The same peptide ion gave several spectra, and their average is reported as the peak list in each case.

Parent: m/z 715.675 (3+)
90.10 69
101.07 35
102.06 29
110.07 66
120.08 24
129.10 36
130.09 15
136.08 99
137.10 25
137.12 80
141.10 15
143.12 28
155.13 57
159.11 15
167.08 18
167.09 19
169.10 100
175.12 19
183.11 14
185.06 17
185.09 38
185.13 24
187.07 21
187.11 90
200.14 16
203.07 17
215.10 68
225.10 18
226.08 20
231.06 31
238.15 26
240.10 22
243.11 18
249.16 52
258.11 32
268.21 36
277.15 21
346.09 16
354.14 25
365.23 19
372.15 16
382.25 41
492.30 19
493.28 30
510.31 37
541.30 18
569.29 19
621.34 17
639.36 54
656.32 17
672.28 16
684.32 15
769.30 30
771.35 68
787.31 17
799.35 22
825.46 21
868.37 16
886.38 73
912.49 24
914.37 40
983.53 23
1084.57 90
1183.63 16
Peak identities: 155.13 is y1 +K[Label:13C(6)15N(2)] | 268.21 is y2 +L | 382.25 is y3 +N | 510.31 is y4 +Q | 639.36 is y5 +E | 825.46 is y7 +SV | 912.49 is y8 +S | 983.53 is y9 +A | 1084.57 is y10 +T | 1183.63 is y11 +V | 215.10 is b2 +VD | 137.12 is y1-H2O | 365.23 is y3-NH3 | 492.30 is y4-H2O | 493.28 is y4-NH3 | 621.34 is y5-H2O | 187.11 is a2 | 346.09 is internal DDD | 354.14 is internal EQN-H2O | 372.15 is internal EQN | 101.07 is immonium Q | 102.06 is immonium E
ID: VDDDGETMVVTASSVEQNLK[Label:13C(6)15N(2)] (confidence 99%)
PTMs: a heavy SILAC label on K20; Chemical formula: C81[13C]6H145N21[15N]2O37S; Calculated monoisotopic mass: 2144.0034 Da; Matched intensity: 40%; Bond coverage: 11 of 19; Protein match: Colicin I receptor (cirA, P17315); Position in protein: 26-45; Taxon: Escherichia coli; Order not fixed by the main ion series: V1-D2, D3-V9, S14-V15

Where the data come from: The sample originates from Escherichia coli. Precursor fragmentation: HCD.